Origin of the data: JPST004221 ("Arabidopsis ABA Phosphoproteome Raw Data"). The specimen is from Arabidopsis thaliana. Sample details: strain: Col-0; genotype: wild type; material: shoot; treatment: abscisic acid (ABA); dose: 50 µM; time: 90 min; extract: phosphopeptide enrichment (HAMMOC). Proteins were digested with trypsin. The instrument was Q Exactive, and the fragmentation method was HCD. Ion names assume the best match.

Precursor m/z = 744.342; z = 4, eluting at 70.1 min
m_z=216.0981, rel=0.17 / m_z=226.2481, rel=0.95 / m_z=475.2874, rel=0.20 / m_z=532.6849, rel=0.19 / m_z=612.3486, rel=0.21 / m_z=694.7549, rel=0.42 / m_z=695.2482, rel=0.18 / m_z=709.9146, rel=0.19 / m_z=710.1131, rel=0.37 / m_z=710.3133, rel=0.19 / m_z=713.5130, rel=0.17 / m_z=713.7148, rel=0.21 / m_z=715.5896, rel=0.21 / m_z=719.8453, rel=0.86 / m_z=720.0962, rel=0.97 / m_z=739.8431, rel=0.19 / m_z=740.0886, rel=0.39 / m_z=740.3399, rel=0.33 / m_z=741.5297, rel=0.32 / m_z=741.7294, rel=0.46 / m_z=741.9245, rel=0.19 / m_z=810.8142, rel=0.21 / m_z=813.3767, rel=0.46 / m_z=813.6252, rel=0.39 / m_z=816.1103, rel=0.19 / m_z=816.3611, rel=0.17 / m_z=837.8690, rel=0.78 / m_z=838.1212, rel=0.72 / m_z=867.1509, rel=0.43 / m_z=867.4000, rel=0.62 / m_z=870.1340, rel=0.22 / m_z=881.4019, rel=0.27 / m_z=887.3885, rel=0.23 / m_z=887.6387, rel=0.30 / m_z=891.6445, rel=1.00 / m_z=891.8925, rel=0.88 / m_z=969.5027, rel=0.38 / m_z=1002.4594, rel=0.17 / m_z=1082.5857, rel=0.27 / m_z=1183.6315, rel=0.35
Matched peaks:
720.0962	precursor-H3PO4++++ isotope
719.8453	precursor-H3PO4++++
813.3767	y22+++
694.7549	b13-H2O++
740.0886	precursor-NH3++++
969.5027	y8
1183.6315	y10
740.3399	precursor-NH3++++ isotope
1082.5857	y9
612.3486	y5
475.2874	y4
739.8431	precursor-H2O++++
532.6849	b9++
695.2482	b13-NH3++
Candidate: RGS[+79.9663]GVC[+57.0215]HDDSGPTVNATTIDELHSLQK (medium, 80%); else RGSGVC[+57.0215]HDDS[+79.9663]GPTVNATTIDELHSLQK (very low, 5%)
The site of the modification is ambiguous.
Precursor neutral mass: 2973.339 Da